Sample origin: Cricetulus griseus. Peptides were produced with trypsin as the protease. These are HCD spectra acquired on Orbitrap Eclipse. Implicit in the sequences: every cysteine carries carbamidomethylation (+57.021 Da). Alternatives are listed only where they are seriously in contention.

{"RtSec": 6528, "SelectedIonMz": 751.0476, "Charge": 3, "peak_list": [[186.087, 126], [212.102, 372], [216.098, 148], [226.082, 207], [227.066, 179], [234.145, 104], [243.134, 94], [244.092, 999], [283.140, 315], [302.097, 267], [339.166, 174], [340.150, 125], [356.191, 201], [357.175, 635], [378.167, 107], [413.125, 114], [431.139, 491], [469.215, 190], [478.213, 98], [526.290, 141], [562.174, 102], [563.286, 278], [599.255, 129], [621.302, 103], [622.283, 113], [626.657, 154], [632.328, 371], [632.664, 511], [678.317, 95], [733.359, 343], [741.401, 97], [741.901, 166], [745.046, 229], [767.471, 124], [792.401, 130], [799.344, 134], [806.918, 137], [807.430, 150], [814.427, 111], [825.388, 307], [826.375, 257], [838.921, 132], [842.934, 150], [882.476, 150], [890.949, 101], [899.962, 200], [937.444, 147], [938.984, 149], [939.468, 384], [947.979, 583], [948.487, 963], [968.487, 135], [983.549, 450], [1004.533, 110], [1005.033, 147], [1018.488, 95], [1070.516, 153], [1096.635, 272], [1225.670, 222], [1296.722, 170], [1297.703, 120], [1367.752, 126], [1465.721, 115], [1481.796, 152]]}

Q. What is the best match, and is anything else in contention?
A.
1. QDLPNAMNAAEITDKLGLHSL, 99%

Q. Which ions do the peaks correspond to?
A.
186.087 int. NA
212.102 int. PN
216.098 a_2
226.082 b_2-H2O
227.066 b_2-NH3
243.134 int. EI
244.092 b_2
283.140 int. PNA
339.166 b_3-H2O
340.150 b_3-NH3
356.191 y_3
357.175 b_3
526.290 y_5
599.255 int. PNAMNA
621.302 b_6-H2O
622.283 b_6-NH3
632.328 y_18³⁺
632.664 y_18³⁺ isotope
741.401 y_14²⁺
741.901 y_14²⁺ isotope
745.046 p-H2O³⁺
767.471 y_7
806.918 y_15²⁺
890.949 y_17-NH3²⁺
938.984 y_18-H2O²⁺
939.468 b_18-H2O²⁺
947.979 y_18²⁺
948.487 b_18²⁺
983.549 y_9
1004.533 y_19²⁺
1005.033 y_19²⁺ isotope
1096.635 y_10
1225.670 y_11
1296.722 y_12
1367.752 y_13
1481.796 y_14